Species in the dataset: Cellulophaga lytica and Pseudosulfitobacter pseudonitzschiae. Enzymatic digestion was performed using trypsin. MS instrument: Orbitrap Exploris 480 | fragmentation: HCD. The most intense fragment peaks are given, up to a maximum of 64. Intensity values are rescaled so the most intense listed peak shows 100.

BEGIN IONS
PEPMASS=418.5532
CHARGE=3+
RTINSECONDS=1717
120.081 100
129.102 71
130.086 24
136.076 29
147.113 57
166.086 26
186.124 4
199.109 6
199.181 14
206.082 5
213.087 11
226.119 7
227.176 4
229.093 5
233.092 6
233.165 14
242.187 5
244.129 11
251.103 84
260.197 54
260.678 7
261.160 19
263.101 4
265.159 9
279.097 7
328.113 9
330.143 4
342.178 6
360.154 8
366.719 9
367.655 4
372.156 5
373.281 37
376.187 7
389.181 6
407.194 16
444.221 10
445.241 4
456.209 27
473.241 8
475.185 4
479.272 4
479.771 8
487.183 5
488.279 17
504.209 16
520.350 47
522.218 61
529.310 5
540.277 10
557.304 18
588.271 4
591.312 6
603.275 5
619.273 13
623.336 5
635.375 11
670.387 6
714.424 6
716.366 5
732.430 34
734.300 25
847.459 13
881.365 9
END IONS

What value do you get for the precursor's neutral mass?
Neutral mass = 3 × (m/z − 1.00728) = 1252.638 Da.

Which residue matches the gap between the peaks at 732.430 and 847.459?
That is a gap of 115.029, so it matches aspartate (D) (residue mass 115.027).

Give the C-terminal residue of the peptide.
K = lysine.

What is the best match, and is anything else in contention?
DYKDPDFLIK
Certainty: 99%

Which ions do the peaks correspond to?
147.11  y1
260.20  y2
373.28  y3
520.35  y4
260.68  y4²⁺
635.38  y5
732.43  y6
366.72  y6²⁺
847.46  y7
488.28  y8²⁺
279.10  b2
407.19  b3
522.22  b4
619.27  b5
734.30  b6
367.66  b6²⁺
881.37  b7
129.10  y1-H2O
130.09  y1-NH3
242.19  y2-H2O
714.42  y6-H2O
479.27  y8-H2O²⁺
479.77  y8-NH3²⁺
389.18  b3-H2O
504.21  b4-H2O
251.10  a2
199.18  internal LI-CO
213.09  internal DP
227.18  internal LI
233.17  internal FL-CO
244.13  internal KD
261.16  internal FL
263.10  internal DF
328.11  internal DPD
360.15  internal PDF
376.19  internal DFL
456.21  internal KDPD
473.24  internal PDFL
475.19  internal DPDF
120.08  F immonium
136.08  Y immonium